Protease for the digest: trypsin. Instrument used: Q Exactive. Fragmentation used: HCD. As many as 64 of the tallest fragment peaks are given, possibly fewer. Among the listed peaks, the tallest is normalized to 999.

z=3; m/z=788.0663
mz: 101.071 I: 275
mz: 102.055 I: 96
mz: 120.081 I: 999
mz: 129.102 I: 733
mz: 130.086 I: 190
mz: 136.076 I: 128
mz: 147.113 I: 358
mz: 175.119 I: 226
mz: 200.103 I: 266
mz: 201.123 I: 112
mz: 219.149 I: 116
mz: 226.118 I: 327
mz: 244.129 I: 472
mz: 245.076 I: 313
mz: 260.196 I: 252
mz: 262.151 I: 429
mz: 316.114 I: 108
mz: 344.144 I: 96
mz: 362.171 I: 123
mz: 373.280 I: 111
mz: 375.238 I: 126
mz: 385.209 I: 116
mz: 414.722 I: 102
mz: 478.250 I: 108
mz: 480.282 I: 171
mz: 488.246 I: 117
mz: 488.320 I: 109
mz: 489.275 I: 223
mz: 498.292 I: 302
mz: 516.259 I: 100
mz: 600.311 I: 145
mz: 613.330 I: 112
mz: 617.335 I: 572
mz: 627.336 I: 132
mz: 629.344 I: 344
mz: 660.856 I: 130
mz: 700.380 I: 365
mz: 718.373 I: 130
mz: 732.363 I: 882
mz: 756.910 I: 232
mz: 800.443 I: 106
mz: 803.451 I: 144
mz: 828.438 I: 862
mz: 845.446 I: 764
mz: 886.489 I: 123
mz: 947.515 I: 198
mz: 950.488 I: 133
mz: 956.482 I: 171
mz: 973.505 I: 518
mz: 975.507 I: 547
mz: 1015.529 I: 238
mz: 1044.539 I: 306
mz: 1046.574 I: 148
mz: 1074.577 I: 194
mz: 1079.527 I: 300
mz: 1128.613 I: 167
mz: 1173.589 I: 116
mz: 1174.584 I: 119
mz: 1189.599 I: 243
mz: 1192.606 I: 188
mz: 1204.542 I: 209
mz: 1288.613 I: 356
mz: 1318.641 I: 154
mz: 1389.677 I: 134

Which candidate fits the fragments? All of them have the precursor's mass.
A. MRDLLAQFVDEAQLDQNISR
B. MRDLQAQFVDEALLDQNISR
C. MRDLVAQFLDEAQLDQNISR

A; MRDLLAQFVDEAQLDQNISR.

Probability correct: 0.99
Matched peaks:
y1: 175.119
y2: 262.151
y3: 375.238
y4: 489.275
y5: 617.335
y6: 732.363
y7: 845.446
y8: 973.505
y9: 1044.539
y10: 1173.589
y11: 1288.613
b4: 516.259
b5: 629.344
b6: 700.380
b7: 828.438
b7 2+: 414.722
b8: 975.507
b9: 1074.577
b10: 1189.599
b11: 1318.641
b12: 1389.677
y5-NH3: 600.311
y8-NH3: 956.482
y8-H2O 2+: 478.250
a7: 800.443
a8: 947.515
a9: 1046.574
internal AQ: 200.103
internal IS: 201.123
internal DE: 245.076
internal DEA: 316.114
internal VDE: 344.144
internal FVD: 362.171
imm. Q: 101.071
imm. E: 102.055
imm. F: 120.081
y10 iso1: 1174.584